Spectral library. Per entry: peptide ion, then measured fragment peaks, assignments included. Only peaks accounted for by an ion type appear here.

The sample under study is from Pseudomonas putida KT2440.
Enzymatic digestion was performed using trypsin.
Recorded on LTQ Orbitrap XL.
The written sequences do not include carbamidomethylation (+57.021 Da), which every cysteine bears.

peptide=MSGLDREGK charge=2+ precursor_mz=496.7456
104.0530 : 100 (imm M)
861.4396 : 55 (y8)
129.1019 : 54 (y1-H2O)
774.4085 : 42 (y7)
431.2251 : 38 (y8²⁺)
191.0843 : 36 (a2)
84.0810 : 31 (imm K-NH3)
219.0788 : 20 (b2)
86.0967 : 19 (imm L/I)
489.2758 : 13 (y4)
604.3037 : 11 (y5)
147.1129 : 11 (y1)
387.7075 : 9 (y7²⁺)
204.1333 : 7 (y2)
130.0860 : 3 (y1-NH3)
Confidence: very high, 99%